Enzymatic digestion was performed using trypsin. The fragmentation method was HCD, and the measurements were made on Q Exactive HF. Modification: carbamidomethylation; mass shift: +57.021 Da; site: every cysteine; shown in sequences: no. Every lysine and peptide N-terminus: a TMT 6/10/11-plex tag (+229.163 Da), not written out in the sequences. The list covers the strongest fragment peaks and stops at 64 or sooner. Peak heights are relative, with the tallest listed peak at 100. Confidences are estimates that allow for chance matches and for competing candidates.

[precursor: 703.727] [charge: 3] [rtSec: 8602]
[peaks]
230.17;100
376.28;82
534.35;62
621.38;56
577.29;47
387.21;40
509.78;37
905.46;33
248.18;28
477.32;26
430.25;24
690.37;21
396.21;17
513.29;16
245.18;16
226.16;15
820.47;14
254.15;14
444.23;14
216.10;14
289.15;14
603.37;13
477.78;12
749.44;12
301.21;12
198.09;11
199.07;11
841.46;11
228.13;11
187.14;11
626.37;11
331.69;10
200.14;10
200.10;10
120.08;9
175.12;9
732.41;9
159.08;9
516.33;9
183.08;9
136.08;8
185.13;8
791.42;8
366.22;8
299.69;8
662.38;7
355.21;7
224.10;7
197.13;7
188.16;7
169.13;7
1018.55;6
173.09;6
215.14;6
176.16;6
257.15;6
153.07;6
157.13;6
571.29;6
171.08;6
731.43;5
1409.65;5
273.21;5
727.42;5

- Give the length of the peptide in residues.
  The peptide is 16 residues long.

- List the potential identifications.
  1) AEM(ox)ITNLGTIAQSGTK - 99%

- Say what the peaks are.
  157.13 → internal-IA-CO
159.08 → internal-GT
185.13 → internal-IA
187.14 → internal-IT-CO
197.13 → internal-IT-H2O
198.09 → internal-TN-H2O
200.10 → internal-AQ
200.14 → internal-NL-CO
215.14 → internal-IT
216.10 → internal-TN
228.13 → internal-NL
230.17 → intact tag
273.21 → a1
301.21 → b1
366.22 → y5-H2O²⁺
376.28 → y1
430.25 → b2
477.32 → y2
513.29 → b3-CH4SO
516.33 → y3-H2O
534.35 → y3
577.29 → b3
603.37 → y4-H2O
621.38 → y4
626.37 → b4-CH4SO
662.38 → a4
690.37 → b4
727.42 → b5-CH4SO
731.43 → y5-H2O
732.41 → y5-NH3
749.44 → y5
791.42 → b5
820.47 → y6
841.46 → b6-CH4SO
905.46 → b6
1018.55 → b7

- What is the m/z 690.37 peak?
  The identity of the m/z 690.37 peak is b4: the first 4 residues (AEMI), charge 1+.